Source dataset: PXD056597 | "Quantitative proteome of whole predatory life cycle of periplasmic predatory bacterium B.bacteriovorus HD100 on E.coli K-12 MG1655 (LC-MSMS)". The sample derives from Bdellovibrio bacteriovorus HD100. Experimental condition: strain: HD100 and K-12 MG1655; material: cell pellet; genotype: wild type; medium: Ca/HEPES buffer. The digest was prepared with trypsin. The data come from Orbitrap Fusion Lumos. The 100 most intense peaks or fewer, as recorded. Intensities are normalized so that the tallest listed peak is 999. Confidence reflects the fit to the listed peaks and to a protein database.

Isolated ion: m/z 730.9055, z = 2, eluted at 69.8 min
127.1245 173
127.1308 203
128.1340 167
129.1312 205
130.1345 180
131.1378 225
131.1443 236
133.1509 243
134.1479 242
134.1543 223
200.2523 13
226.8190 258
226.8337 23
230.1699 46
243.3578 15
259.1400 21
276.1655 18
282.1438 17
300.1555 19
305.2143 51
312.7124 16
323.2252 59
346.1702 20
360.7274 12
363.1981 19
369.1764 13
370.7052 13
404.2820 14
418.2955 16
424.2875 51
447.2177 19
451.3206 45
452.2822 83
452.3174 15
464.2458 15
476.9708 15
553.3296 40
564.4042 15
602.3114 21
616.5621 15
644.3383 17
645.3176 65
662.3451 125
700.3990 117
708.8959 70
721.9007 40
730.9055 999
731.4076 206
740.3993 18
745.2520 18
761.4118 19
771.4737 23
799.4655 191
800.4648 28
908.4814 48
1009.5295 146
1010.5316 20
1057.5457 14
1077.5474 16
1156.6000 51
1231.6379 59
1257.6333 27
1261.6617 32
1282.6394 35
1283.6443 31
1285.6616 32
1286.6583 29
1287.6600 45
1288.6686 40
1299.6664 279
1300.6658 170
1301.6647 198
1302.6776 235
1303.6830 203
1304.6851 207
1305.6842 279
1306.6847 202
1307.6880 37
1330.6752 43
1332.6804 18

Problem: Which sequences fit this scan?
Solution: (tmtpro)-FTFVPTTSTR
Match confidence: near certain, 99%

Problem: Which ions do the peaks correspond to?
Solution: 127.12: tag reporter; 127.13: tag reporter; 128.13: tag reporter; 129.13: tag reporter; 130.13: tag reporter; 131.14: tag reporter; 131.14: tag reporter; 133.15: tag reporter; 134.15: tag reporter; 134.15: tag reporter; 259.14: y2-NH3; 276.17: y2; 282.14: int PTT-H2O; 300.16: int PTT; 305.21: whole tag; 346.17: y3-NH3; 363.20: y3; 424.29: a1; 447.22: y4-NH3; 452.28: b1; 464.25: y4; 553.33: b2; 644.34: y6-H2O; 645.32: y6-NH3; 662.35: y6; 700.40: b3; 721.90: precursor-H2O++; 730.91: precursor++; 731.41: precursor++ M+1; 761.41: y7; 771.47: a4; 799.47: b4; 800.46: b4 M+1; 908.48: y8; 1009.53: y9; 1010.53: y9 M+1

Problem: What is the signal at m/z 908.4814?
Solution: m/z 908.4814 is identified as y8, representing the last 8 residues (FVPTTSTR), charge 1+.

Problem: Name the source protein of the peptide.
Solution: Solute-binding protein family 3/N-terminal domain-containing protein (Bd0257, Q6MR42), residues 59 to 68.

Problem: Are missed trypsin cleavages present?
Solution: No missed sites.